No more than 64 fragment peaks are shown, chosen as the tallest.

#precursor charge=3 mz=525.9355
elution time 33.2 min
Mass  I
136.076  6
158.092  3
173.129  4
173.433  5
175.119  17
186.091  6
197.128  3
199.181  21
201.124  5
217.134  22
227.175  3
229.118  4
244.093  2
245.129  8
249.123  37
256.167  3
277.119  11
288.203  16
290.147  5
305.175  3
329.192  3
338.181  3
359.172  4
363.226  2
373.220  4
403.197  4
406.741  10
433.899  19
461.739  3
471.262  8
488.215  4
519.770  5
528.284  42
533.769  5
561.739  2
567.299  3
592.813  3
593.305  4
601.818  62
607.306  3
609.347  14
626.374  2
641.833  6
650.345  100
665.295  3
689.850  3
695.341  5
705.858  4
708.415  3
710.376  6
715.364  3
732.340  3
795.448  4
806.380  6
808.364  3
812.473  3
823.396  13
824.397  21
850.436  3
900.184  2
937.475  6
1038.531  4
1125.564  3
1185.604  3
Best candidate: FEPFNESVPRPTR (99%)
Mods: none
Calculated monoisotopic mass: 1574.7841 Da
Precursor error: +0.3 ppm
Share of listed intensity explained: 70%
Backbone bonds with an ion: 9 of 12
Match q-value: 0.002
Labelled peaks:
158.092: y1-NH3
175.119: y1
197.128: internal VP
217.134: internal PF-CO
244.093: internal NE
245.129: internal PF
249.123: a2
277.119: b2
305.175: y5-NH3^2
359.172: internal PFN
363.226: y6^2
373.220: y3
406.741: y7^2
433.899: y11^3
471.262: y8^2
488.215: internal EPFN
519.770: y9-NH3^2
528.284: y9^2
592.813: y10-H2O^2
593.305: y10-NH3^2
601.818: y10^2
609.347: y5-NH3
626.374: y5
641.833: y11-NH3^2
650.345: y11^2
705.858: y12-H2O^2
708.415: y6-NH3
795.448: y7-NH3
812.473: y7
1038.531: y9-NH3
1185.604: y10-NH3

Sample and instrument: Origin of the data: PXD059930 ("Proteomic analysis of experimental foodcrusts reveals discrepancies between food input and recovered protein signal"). Salmon, beef fat and beetroot were mixed in 20% steps (21 mixtures), cooked repeatedly in ceramic vessels and the charred foodcrust was sampled after the 1st, 5th and 9th cooking and after 52 days of burial. Proteomics tested how well the recovered proteins reflect the food input. This deposit holds a few food reference runs and a foodcrust run. Protease used: trypsin. How were the spectra acquired? On Orbitrap Fusion, using HCD.